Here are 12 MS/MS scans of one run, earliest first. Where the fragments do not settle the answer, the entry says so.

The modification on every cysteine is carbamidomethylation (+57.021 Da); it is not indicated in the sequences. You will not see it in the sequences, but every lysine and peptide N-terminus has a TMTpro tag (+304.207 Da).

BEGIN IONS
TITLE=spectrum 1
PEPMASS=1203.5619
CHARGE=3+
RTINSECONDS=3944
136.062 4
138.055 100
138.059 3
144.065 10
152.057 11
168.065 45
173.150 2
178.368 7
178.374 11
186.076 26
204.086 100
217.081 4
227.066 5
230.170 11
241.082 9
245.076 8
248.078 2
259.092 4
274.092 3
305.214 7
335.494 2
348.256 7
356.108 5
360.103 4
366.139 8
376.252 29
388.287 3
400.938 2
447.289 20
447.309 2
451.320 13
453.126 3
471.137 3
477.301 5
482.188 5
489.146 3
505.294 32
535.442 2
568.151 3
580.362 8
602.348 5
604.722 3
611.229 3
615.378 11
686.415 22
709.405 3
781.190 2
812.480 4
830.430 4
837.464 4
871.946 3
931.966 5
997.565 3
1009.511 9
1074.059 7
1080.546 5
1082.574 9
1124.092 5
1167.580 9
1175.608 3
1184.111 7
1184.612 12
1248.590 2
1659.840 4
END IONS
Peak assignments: HexNAc fragment oxonium 138.055; HexNAc fragment oxonium 144.065; HexNAc-2H2O oxonium 168.065; HexNAc-H2O oxonium 186.076; HexNAc oxonium 204.086; EE-H2O internal 241.082; EE internal 259.092; tag ion 305.214; a1 348.256; HexHexNAc oxonium 366.139; b1 376.252; y1 451.320; a2 477.301; b2 505.294; y2 580.362; b3 602.348; y3 709.405; b5 812.480; y13++ 830.430; y4 837.464; b7 997.565; y6 1009.511; y7 1080.546; Y0++ 1082.574; y8 1167.580; Y1++ 1184.111; Y1++ iso1 1184.612; y13 1659.840
ID: AEPPLNASAGDQEEK with an N-glycan of about 1445 Da, composition not settled
Estimated confidence: probable, 90%

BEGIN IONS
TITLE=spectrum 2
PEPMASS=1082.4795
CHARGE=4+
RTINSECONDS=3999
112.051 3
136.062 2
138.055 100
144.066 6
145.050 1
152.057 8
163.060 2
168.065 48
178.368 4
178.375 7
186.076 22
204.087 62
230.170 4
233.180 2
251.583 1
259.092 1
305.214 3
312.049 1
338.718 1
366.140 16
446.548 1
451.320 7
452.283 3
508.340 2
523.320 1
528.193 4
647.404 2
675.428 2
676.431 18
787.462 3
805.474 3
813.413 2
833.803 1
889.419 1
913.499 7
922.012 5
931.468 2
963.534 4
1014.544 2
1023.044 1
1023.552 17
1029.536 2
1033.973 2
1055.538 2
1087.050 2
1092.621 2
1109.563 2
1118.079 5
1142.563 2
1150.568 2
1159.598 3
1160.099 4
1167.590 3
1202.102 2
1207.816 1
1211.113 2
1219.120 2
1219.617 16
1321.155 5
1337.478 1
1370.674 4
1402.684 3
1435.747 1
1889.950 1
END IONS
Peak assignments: HexNAc fragment oxonium 138.055; HexNAc fragment oxonium 144.066; HexNAc-2H2O oxonium 168.065; HexNAc-H2O oxonium 186.076; HexNAc oxonium 204.087; tag ion 305.214; y3++ 338.718; HexHexNAc oxonium 366.140; y1 451.320; b1 452.283; b2 523.320; Hex2HexNAc oxonium 528.193; y3 676.431; y4-H2O 787.462; y4 805.474; Y0++ 922.012; Y1++ 1023.552; y7 1092.621; b8-NH3 1150.568; b8 1167.590
ID: FANNTSVEPQK plus an N-glycan near 2483 Da; its composition is open, taking the precursor as the M+1 isotope peak
Estimated confidence: probable, 90%

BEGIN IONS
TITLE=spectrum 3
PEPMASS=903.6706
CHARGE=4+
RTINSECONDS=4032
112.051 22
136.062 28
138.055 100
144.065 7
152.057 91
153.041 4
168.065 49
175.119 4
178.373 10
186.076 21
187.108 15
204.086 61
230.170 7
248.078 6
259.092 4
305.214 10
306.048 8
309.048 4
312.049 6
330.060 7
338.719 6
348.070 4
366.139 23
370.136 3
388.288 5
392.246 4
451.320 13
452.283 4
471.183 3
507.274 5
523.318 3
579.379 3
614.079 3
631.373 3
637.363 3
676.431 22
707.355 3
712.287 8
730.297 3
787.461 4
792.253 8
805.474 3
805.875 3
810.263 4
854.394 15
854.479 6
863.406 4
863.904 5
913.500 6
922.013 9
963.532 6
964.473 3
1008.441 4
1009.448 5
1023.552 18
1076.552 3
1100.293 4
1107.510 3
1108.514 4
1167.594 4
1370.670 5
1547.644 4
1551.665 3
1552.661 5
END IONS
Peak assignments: HexNAc fragment oxonium 138.055; HexNAc fragment oxonium 144.065; HexNAc-2H2O oxonium 168.065; HexNAc-H2O oxonium 186.076; SV internal 187.108; HexNAc oxonium 204.086; tag ion 305.214; y3++ 338.719; HexHexNAc oxonium 366.139; y1 451.320; b1 452.283; b2 523.318; y2 579.379; b3 637.363; y3 676.431; y4-H2O 787.461; y4 805.474; Y0++ 922.013; Y1++ 1023.552; b8 1167.594
ID: FANNTSVEPQK, glycosylated (about 1769 Da of glycan, composition uncertain)
Estimated confidence: probable, 90%

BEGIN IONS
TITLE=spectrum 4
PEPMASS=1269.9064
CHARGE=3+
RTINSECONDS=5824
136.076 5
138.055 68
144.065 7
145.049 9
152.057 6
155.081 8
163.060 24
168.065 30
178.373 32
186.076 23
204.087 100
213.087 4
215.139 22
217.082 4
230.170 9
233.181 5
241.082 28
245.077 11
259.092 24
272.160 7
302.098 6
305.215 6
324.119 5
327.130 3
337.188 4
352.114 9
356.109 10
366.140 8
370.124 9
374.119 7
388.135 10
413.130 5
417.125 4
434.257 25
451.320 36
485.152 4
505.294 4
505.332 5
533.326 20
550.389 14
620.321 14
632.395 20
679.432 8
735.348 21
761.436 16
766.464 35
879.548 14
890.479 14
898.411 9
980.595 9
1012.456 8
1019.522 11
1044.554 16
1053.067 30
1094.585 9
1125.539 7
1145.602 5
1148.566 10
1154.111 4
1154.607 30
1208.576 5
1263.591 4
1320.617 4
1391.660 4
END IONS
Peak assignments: imm(Y) 136.076; HexNAc fragment oxonium 138.055; HexNAc fragment oxonium 144.065; HexNAc-2H2O oxonium 168.065; HexNAc-H2O oxonium 186.076; HexNAc oxonium 204.087; LT internal 215.139; SE internal 217.082; ADD internal 302.098; tag ion 305.215; HexHexNAc oxonium 366.140; b1 434.257; y1 451.320; b2 505.294; y2 550.389; b3 620.321; y3 679.432; b4 735.348; y4 766.464; y5 879.548; b5 898.411; y6 980.595; b6 1012.456; Y0++ 1053.067; b7 1125.539; Y1++ 1154.607; b8-H2O 1208.576
ID: EADDYN(HexNAc2Hex8)LTISEVK
Estimated confidence: probable, 90%

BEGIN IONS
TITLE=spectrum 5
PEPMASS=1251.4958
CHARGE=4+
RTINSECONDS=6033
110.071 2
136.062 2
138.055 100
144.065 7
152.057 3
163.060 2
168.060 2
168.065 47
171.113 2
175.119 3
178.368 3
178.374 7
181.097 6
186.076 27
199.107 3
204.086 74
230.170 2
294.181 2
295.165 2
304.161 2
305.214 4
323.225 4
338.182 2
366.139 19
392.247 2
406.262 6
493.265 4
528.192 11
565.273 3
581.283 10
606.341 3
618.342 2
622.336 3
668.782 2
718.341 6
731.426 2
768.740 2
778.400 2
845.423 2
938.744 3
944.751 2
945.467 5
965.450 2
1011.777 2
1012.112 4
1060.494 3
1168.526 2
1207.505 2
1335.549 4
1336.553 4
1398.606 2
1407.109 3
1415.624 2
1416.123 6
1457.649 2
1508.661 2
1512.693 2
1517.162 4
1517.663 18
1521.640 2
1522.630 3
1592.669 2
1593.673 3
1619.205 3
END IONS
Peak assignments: imm(H) 110.071; HexNAc fragment oxonium 138.055; HexNAc fragment oxonium 144.065; HexNAc-2H2O oxonium 168.065; VA internal 171.113; y1 175.119; HexNAc-H2O oxonium 186.076; HexNAc oxonium 204.086; tag ion 305.214; y2 338.182; HexHexNAc oxonium 366.139; b1 392.247; Hex2HexNAc oxonium 528.192; y4 581.283; b3 622.336; y5 718.341; y7 945.467; b6 965.450; Y1+++ 1011.777; Y1+++ iso1 1012.112; y8 1060.494; y10 1335.549; y10 iso1 1336.553; Y0++ 1415.624; Y0++ iso1 1416.123; Y1++ 1517.162; y11 1521.640; y12 1592.669; y12 iso1 1593.673
ID: STENNDSSVAWCDDNLHGWYR with an N-glycan of about 2173 Da, composition not settled
Estimated confidence: probable, 90%

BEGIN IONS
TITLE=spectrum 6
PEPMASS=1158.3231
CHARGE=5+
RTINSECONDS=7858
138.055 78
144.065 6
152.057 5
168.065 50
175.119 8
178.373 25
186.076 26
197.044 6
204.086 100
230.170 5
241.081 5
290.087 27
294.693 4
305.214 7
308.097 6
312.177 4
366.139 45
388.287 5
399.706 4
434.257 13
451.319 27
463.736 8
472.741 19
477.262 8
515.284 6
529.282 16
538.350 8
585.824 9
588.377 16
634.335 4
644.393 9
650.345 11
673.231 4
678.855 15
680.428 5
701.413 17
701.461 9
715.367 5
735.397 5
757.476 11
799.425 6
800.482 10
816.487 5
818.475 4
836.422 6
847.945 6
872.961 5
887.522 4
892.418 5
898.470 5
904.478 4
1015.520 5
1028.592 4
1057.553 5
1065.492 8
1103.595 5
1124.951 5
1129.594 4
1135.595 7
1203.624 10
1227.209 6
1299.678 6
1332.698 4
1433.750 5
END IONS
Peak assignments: -
ID: unassigned

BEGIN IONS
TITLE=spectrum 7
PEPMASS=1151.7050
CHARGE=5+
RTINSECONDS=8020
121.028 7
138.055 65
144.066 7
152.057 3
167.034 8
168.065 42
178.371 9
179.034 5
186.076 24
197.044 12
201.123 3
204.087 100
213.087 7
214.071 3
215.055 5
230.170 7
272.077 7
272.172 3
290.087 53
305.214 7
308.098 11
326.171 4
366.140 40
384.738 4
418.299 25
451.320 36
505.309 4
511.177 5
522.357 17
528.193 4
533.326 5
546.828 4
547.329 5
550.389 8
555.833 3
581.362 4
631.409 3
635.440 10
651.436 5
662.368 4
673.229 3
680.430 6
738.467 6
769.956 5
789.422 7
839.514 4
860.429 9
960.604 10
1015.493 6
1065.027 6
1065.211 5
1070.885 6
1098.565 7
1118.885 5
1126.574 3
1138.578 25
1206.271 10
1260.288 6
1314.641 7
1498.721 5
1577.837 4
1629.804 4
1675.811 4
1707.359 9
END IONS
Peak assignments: HexNAc fragment oxonium 138.055; HexNAc fragment oxonium 144.066; HexNAc-2H2O oxonium 168.065; HexNAc-H2O oxonium 186.076; TV internal 201.123; HexNAc oxonium 204.087; NeuGc-H2O oxonium 290.087; tag ion 305.214; NeuGc oxonium 308.098; HexHexNAc oxonium 366.140; b1 418.299; y1 451.320; Hex2HexNAc oxonium 528.193; y2 550.389; y3 651.436; y4 738.467; y5 839.514; b12++ 860.429; b14++ 1015.493; b15++ 1065.027; Y0+++ 1070.885; Y1+++ 1138.578; Y2+++ 1206.271; Y3+++ 1260.288; Y1++ 1707.359
ID: LPFSPENTREEDFYVN(HexNAc4Hex5NeuGc3)ETSTVK
Estimated confidence: probable, 90%

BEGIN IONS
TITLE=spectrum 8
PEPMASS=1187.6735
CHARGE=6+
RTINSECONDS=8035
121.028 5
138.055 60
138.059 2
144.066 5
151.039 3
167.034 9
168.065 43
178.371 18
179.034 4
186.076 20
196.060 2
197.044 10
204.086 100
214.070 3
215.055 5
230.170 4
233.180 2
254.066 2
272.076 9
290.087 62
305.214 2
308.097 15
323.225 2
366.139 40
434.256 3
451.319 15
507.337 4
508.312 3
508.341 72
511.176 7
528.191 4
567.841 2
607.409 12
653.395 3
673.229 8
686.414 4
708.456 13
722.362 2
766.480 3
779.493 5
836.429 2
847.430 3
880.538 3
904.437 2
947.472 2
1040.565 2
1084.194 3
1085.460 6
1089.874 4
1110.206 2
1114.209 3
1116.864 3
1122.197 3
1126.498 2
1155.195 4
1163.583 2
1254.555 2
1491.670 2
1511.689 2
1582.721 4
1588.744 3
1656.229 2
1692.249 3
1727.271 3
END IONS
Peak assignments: -
ID: none found

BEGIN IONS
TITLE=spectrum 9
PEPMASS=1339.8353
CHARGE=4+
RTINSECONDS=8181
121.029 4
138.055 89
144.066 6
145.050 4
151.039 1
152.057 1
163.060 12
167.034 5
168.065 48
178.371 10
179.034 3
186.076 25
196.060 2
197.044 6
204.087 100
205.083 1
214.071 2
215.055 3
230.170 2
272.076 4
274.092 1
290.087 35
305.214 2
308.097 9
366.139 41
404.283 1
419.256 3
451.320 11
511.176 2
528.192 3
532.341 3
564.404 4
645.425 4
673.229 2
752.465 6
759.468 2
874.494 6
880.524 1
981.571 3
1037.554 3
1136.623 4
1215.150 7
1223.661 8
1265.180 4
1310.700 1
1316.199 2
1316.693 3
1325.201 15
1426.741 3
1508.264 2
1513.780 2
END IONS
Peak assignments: HexNAc fragment oxonium 138.055; HexNAc fragment oxonium 144.066; HexNAc-2H2O oxonium 168.065; HexNAc-H2O oxonium 186.076; HexNAc oxonium 204.087; NeuGc-H2O oxonium 290.087; tag ion 305.214; NeuGc oxonium 308.097; HexHexNAc oxonium 366.139; b1 419.256; y1 451.320; Hex2HexNAc oxonium 528.192; b2 532.341; y2 564.404; b3 645.425; y4 752.465; b4 759.468; b5 874.494; y5 880.524; y6 981.571; b6 1037.554; b7 1136.623; b8 1223.661; y9 1310.700; Y1++ 1325.201; Y2++ 1426.741
ID: NLINDYVSN(HexNAc5Hex6NeuGc3)QTQGMIK selected as M+1
Estimated confidence: probable, 90%

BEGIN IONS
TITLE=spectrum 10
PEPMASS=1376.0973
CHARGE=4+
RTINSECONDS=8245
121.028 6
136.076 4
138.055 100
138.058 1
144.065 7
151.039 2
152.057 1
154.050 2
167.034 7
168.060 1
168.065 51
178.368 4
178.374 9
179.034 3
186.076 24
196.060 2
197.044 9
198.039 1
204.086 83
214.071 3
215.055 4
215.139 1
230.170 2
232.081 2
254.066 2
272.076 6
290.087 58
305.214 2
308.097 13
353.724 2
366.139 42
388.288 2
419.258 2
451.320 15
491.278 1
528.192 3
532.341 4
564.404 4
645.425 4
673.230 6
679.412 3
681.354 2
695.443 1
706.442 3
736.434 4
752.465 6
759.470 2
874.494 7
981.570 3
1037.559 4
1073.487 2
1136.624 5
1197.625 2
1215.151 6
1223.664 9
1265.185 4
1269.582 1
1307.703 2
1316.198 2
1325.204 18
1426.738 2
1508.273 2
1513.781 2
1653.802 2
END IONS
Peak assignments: imm(Y) 136.076; HexNAc fragment oxonium 138.055; HexNAc fragment oxonium 144.065; HexNAc-2H2O oxonium 168.065; HexNAc-H2O oxonium 186.076; HexNAc oxonium 204.086; NeuGc-H2O oxonium 290.087; tag ion 305.214; NeuGc oxonium 308.097; HexHexNAc oxonium 366.139; b1 419.258; y1 451.320; Hex2HexNAc oxonium 528.192; b2 532.341; y2 564.404; b3 645.425; y3 695.443; y4 752.465; b4 759.470; b5 874.494; y6 981.570; b6 1037.559; b7 1136.624; b8 1223.664; Y1++ 1325.204; Y2++ 1426.738
ID: NLINDYVSNQTQGMIK carrying about 3055 Da of N-glycan of unsettled composition
Estimated confidence: probable, 90%

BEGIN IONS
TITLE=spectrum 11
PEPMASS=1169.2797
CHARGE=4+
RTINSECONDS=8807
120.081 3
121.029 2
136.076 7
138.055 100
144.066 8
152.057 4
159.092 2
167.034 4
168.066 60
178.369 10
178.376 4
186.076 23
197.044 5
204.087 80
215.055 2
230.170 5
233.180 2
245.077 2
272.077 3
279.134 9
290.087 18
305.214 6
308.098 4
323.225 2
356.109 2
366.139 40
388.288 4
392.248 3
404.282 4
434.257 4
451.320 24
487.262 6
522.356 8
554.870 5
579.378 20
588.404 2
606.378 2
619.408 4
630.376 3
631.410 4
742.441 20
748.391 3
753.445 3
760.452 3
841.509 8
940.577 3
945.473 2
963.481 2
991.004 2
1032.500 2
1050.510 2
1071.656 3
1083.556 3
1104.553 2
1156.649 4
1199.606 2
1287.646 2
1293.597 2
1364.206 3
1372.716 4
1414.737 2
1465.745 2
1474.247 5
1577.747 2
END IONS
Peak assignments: imm(F) 120.081; imm(Y) 136.076; HexNAc fragment oxonium 138.055; HexNAc fragment oxonium 144.066; HexNAc-2H2O oxonium 168.066; HexNAc-H2O oxonium 186.076; HexNAc oxonium 204.087; NeuGc-H2O oxonium 290.087; tag ion 305.214; NeuGc oxonium 308.098; HexHexNAc oxonium 366.139; b1 392.248; y1 451.320; y2 522.356; y3 579.378; b3 606.378; y4 742.441; b4 753.445; y5 841.509; y6 940.577; b7 1083.556; y8 1156.649; Y0++ 1372.716; Y1++ 1474.247
ID: SLTFN(HexNAc4Hex5NeuGc1)ESYQDVSEVVYGAK
Estimated confidence: probable, 90%

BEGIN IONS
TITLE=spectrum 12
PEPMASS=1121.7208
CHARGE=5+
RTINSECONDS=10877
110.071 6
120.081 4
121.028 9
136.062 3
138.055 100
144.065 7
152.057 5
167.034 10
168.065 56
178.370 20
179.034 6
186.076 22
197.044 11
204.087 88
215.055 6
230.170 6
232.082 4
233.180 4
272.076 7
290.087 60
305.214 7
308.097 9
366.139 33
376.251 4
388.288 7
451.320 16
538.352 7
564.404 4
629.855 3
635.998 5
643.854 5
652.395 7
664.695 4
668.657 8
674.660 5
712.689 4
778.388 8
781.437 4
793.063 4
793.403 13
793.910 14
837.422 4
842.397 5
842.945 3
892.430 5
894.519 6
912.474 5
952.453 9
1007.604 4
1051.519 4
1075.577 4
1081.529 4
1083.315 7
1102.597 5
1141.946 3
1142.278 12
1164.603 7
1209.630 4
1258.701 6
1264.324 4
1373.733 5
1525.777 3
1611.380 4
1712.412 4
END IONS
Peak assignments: imm(H) 110.071; imm(F) 120.081; HexNAc fragment oxonium 138.055; HexNAc fragment oxonium 144.065; HexNAc-2H2O oxonium 168.065; HexNAc-H2O oxonium 186.076; HexNAc oxonium 204.087; tag ion 305.214; HexHexNAc oxonium 366.139; b1 376.251; y1 451.320; y2 538.352; y8++ 629.855; y3 652.395; y4 781.437; y5 894.519; y6 1007.604; Y1+++ 1141.946; Y1+++ iso1 1142.278; Y2+++ 1209.630; y8 1258.701; y9 1373.733; Y1++ 1712.412
ID: AFENVTDLQWLILDHNLLENSK plus an N-glycan near 2384 Da; its composition is open
Estimated confidence: probable, 90%

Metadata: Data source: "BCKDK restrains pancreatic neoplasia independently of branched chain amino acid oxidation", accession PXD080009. Taxonomy: Mus musculus. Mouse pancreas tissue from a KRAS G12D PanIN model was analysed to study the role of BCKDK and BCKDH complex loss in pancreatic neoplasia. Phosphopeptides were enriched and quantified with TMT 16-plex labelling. The protease here was trypsin. For these measurements the instrument was Orbitrap Fusion Lumos and fragmentation was done by HCD.